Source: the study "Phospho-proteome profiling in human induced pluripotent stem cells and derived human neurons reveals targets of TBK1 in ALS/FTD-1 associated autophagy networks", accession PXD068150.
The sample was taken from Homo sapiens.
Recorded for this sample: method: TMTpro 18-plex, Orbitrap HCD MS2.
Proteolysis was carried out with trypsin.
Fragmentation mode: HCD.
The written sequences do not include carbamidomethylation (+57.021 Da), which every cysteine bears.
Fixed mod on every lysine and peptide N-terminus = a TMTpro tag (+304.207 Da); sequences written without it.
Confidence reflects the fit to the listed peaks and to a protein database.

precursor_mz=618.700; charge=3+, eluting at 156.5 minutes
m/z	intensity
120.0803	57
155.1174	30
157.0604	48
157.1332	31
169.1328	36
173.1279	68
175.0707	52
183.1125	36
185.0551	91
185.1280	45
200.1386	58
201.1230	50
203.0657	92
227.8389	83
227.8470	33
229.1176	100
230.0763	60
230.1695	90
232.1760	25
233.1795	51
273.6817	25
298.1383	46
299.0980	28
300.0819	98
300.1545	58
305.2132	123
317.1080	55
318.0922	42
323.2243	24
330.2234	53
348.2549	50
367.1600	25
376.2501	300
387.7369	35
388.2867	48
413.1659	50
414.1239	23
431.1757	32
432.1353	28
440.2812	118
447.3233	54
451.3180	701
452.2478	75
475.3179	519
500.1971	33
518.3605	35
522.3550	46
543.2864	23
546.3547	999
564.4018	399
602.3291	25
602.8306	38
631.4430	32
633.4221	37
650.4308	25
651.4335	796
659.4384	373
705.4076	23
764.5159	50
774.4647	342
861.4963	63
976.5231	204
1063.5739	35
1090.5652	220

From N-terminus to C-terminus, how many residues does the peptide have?
12 residues long.

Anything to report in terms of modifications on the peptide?
Modifications to report: none.

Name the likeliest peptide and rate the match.
AVALDSDNISLK
Probability correct: 99%

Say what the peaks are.
546.3547 b_3+; 651.4335 y_3+; 451.3180 y_1+; 475.3179 b_2+; 564.4018 y_2+; 659.4384 b_4+; 774.4647 b_5+; 376.2501 b_1+; 1090.5652 b_8+; 976.5231 b_7+; 305.2132 tag ion; 229.1176 int. LD; 300.0819 int. DSD-H2O; 203.0657 int. DS; 185.0551 int. DS-H2O; 173.1279 int. IS-CO; 861.4963 b_6+; 230.0763 int. DN; 300.1545 int. ALD; 317.1080 int. SDN; 447.3233 a_2+; 175.0707 int. DS-CO; 764.5159 y_4+; 348.2549 a_1+; 201.1230 int. IS; 185.1280 int. AL; 318.0922 int. DSD; 633.4221 y_3-H2O+; 183.1125 int. IS-H2O; 518.3605 a_3+; 631.4430 a_4+; 431.1757 int. LDSD; 157.1332 int. AL-CO; 432.1353 int. DSDN; 299.0980 int. SDN-H2O

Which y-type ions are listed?
y1, y2, y3 and y4.